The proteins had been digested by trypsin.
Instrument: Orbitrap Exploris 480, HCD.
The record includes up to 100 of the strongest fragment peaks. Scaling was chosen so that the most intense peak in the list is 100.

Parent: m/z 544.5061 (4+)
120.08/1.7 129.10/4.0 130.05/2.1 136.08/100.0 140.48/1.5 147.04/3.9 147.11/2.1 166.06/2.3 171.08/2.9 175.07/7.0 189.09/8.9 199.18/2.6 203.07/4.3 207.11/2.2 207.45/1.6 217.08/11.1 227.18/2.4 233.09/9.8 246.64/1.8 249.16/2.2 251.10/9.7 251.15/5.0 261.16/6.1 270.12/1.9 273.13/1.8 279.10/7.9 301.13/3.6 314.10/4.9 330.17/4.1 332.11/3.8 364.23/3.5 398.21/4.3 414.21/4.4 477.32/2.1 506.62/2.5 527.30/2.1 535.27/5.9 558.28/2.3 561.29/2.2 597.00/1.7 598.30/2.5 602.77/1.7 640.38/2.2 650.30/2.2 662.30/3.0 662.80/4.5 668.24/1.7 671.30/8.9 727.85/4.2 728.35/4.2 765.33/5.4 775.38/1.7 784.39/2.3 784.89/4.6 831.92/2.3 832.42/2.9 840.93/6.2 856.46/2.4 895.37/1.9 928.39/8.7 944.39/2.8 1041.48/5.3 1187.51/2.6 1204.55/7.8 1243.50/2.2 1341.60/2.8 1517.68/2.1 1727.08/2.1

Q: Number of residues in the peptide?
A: The peptide has 17 residues.

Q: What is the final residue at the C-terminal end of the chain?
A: Lysine [K].

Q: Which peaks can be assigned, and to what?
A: {"y1-H2O": 129.10, "immonium Y": 136.08, "y1": 147.11, "internal-DS-CO": 175.07, "internal-SE-CO": 189.09, "internal-LL-CO": 199.18, "internal-DS": 203.07, "internal-SE": 217.08, "internal-LL": 227.18, "a2": 251.10, "internal-LH": 251.15, "y2": 261.16, "internal-HY-CO": 273.13, "b2": 279.10, "internal-HY": 301.13, "internal-DSE-H2O": 314.10, "internal-SEL": 330.17, "internal-DSE": 332.11, "internal-LLH": 364.23, "y3": 398.21, "internal-LHY": 414.21, "internal-LLLH": 477.32, "internal-LLHY": 527.30, "y4": 535.27, "y9 2+": 602.77, "y5": 650.30, "y10-H2O 2+": 662.30, "y10-NH3 2+": 662.80, "y10 2+": 671.30, "y11 2+": 727.85, "y11 2+ iso1": 728.35, "y6": 765.33, "y12-H2O 2+": 775.38, "y12 2+": 784.39, "y13-H2O 2+": 831.92, "y13-NH3 2+": 832.42, "y13 2+": 840.93, "y7": 928.39, "y8": 1041.48, "y9-NH3": 1187.51, "y9": 1204.55, "y10": 1341.60}

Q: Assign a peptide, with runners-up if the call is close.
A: YDSELLLHYLYDDHHNK
Confidence: very likely

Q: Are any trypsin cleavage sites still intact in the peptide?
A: It has none.